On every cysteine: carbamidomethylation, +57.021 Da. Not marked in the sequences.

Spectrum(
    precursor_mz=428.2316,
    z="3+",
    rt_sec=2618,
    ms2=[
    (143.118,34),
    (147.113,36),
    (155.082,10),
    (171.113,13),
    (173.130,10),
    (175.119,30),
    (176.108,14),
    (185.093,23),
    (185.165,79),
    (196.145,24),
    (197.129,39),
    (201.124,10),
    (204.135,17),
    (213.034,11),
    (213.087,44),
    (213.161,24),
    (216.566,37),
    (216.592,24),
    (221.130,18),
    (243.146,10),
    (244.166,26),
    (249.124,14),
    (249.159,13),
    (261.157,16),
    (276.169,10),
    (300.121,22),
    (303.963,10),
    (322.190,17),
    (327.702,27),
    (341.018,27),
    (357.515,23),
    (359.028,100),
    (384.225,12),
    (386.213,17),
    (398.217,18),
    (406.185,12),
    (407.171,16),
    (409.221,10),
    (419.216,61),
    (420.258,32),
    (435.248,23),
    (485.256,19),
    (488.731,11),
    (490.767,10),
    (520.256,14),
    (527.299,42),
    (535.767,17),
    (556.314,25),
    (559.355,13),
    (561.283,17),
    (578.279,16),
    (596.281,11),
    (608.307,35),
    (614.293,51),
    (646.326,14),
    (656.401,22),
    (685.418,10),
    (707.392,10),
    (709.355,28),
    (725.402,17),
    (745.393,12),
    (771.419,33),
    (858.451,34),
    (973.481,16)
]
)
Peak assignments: 147.113 (y1); 261.157 (y2); 398.217 (y3); 561.283 (y4); 771.419 (y6); 386.213 (y6++); 858.451 (y7); 973.481 (y8); 535.767 (y9++); 357.515 (y9+++); 213.161 (b2); 243.146 (y2-H2O); 185.165 (a2); 300.121 (internal-PDS)
Best candidate: VLPDSPLYHNK
P(correct): 99%
Alternatives: none found
Calculated mass: 1281.6717 Da
Precursor mass error: +1.0 ppm
Intensity explained: 24%
Species: Bos taurus
Precursor neutral mass: 1281.673 Da
Residues the ladder does not order: V1-L2, P6-L7

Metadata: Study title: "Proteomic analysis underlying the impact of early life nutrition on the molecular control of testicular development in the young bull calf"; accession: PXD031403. Sample origin: Bos taurus. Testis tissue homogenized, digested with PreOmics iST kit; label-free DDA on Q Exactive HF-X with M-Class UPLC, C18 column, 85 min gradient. Sample details: material: testes parenchyma. The sample was digested using trypsin. Tandem mass spectra were obtained by HCD.